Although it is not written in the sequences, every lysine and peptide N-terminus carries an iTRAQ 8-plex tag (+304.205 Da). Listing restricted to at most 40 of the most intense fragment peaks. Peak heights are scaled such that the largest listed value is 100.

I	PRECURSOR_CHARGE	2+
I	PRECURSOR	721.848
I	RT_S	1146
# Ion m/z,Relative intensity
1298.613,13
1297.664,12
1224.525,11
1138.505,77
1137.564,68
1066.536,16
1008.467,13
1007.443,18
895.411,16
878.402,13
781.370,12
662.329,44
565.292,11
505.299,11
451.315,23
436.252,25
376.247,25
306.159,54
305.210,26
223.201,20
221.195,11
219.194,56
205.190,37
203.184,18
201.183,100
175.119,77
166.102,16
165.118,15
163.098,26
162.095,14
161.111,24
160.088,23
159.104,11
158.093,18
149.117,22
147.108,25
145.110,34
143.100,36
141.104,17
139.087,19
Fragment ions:
175.12,y1
306.16,y2
662.33,y5
878.40,y7
1007.44,y8
436.25,b1
565.29,b2
781.37,b4
895.41,b5
158.09,y1-NH3
305.21,whole tag
Possible peptides:
  METDNLEMR | 99%
Modified residues: only the fixed ones; Elemental formula: C51[13C]7H99N16[15N]O21S2; Bond coverage: 6 of 8; Residues whose order the peaks leave open: T3-D4, L6-E7

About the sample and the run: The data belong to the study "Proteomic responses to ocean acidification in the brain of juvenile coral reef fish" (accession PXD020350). The biological material was derived from Acanthochromis polyacanthus. Recorded for this sample: material: whole brain; time: juvenile, 5 weeks old; extract: protein, tryptic peptides, SCX fractionated; mixed channels: control and elevated CO2 (short-term, long-term, inter-generational) for sensitive and tolerant parental phenotypes. The peptides come from proteins digested with trypsin. Run on Q Exactive HF.